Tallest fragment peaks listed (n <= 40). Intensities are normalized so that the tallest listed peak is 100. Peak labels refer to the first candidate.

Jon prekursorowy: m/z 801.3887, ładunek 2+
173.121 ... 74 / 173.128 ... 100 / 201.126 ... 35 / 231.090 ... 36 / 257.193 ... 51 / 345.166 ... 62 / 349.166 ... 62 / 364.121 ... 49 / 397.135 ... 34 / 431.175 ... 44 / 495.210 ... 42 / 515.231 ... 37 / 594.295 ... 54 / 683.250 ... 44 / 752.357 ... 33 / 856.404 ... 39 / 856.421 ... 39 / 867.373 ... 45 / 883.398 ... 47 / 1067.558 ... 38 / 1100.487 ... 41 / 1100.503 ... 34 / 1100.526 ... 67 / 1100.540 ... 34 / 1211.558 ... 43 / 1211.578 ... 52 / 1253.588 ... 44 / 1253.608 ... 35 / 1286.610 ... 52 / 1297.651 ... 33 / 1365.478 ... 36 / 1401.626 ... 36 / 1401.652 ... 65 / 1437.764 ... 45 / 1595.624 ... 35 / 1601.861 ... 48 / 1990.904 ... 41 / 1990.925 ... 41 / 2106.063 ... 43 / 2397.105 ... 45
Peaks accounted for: y3 +SKD at 349.166, y7 at 856.421, y9 +ED at 1100.503, y11 +SV at 1286.610, y12 +D at 1401.626, b2 +SI at 201.126, b8 at 883.398, b11 +LAW at 1253.588, a2 at 173.128, DSVE internal at 431.175
Candidate: SIDSVEDHLAWSKD (fairly high, 90%)
Modified residues: none
Calculated mass: 1600.7369 Da
Precursor error: +16.2 ppm
Intensity explained: 27%
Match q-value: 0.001
From protein: Peroxiredoxin-6 (PRDX6, P30041)
Position in protein: 72-85
Species: Homo sapiens
Precursor neutral mass: 1600.763 Da

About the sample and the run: The sample derives from Homo sapiens. The sample: run type: fraction series; strain: IHW09060; material: HLA-homozygous B lymphoblastoid cells; medium: RPMI with 15% fetal bovine serum and sodium pyruvate; extract: HLA-DQ-bound peptides (SPVL3 antibody affinity eluate); fraction: RP-HPLC fraction 20. Peptides analyzed as is, no protease digest. Source instrument: TripleTOF 5600.